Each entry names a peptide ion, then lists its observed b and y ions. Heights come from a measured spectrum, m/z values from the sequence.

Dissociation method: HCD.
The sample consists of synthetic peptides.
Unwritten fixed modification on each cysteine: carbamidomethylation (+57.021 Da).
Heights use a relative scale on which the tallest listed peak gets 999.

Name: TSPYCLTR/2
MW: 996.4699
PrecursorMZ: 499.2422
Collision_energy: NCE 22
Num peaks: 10
175.119 2 y1
189.087 102 b2
276.167 6 y2
389.251 7 y3
405.202 999 y6^2
448.718 45 y7^2
549.281 36 y4
712.345 30 y5
809.397 244 y6
896.429 5 y7

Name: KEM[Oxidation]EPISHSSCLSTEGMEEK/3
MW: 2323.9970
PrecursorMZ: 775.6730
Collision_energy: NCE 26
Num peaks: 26
147.113 190 y1
258.145 223 b2
276.155 292 y2
484.729 312 b8^2
528.245 504 b9^2
534.223 192 b4
593.260 201 y5
708.318 793 b12^2
722.303 203 y6
744.360 500 b6
751.834 290 b13^2
791.330 460 y14^2
823.350 290 y7
831.392 481 b7
895.390 511 b16^2
896.398 972 y16^2
910.382 999 y8
960.919 220 y17^2
968.451 197 b8
1023.466 286 y9
1025.432 739 b18^2
1034.437 695 y18^2
1089.953 552 b19^2
1098.958 724 y19^2
1270.529 205 y11
1357.561 285 y12

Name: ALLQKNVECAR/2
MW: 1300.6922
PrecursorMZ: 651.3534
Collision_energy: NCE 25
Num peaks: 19
175.119 47 y1
185.128 309 b2
298.213 278 b3
406.187 171 y3
426.271 168 b4
438.721 34 y7^2
502.751 304 y8^2
535.229 211 y4
554.366 91 b5
559.293 999 y9^2
615.835 178 y10^2
634.298 223 y5
668.409 38 b6
748.341 771 y6
767.477 69 b7
876.436 592 y7
896.520 37 b8
1004.494 405 y8
1117.578 150 y9

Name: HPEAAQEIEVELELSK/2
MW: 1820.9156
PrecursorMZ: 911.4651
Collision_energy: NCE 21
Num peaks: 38
147.113 29 y1
234.145 83 y2
235.119 606 b2
347.229 76 y3
364.162 31 b3
435.199 36 b4
476.271 43 y4
503.235 11 b9^2
506.236 38 b5
552.770 20 b10^2
589.356 46 y5
617.291 62 b11^2
634.294 23 b6
673.833 33 b12^2
718.398 32 y6
738.354 73 b13^2
763.337 40 b7
794.409 11 y14^2
794.896 25 b14^2
817.467 33 y7
838.412 31 b15^2
842.936 999 y15^2
876.421 45 b8
946.509 44 y8
1005.464 49 b9
1059.593 48 y9
1104.532 46 b10
1188.636 34 y10
1233.575 38 b11
1316.694 31 y11
1346.659 19 b12
1387.731 24 y12
1458.769 55 y13
1475.701 31 b13
1587.811 293 y14
1588.785 233 b14
1675.817 12 b15
1684.864 32 y15

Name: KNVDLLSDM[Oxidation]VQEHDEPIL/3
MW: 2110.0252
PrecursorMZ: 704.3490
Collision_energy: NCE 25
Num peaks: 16
132.102 313 y1
245.186 36 y2
342.239 136 y3
443.237 25 b8^2
457.241 24 b4
516.755 51 b9^2
566.289 47 b10^2
570.325 32 b5
630.319 39 b11^2
683.409 83 b6
820.883 52 b14^2
885.404 999 b15^2
885.417 999 y15^2
933.931 221 b16^2
934.951 76 y16^2
990.473 637 b17^2

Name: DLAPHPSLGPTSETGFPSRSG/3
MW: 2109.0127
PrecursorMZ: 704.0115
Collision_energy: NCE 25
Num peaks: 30
229.118 144 b2
252.132 179 y5^2
300.155 79 b3
325.666 66 y6^2
404.701 90 y8^2
469.222 28 y9^2
493.259 33 b10^2
503.257 999 y5
534.267 47 b5
543.783 88 b11^2
587.299 58 b12^2
611.789 66 y12^2
640.299 33 y13^2
650.326 237 y6
651.820 100 b13^2
702.344 159 b14^2
707.347 571 y7
730.854 128 b15^2
788.884 45 y16^2
804.389 129 b16^2
808.395 390 y8
831.436 69 b8
888.457 146 b9
905.940 76 y18^2
937.437 71 y9
941.458 75 y19^2
1024.469 67 y10
1086.558 117 b11
1302.632 40 b13
1460.702 30 b15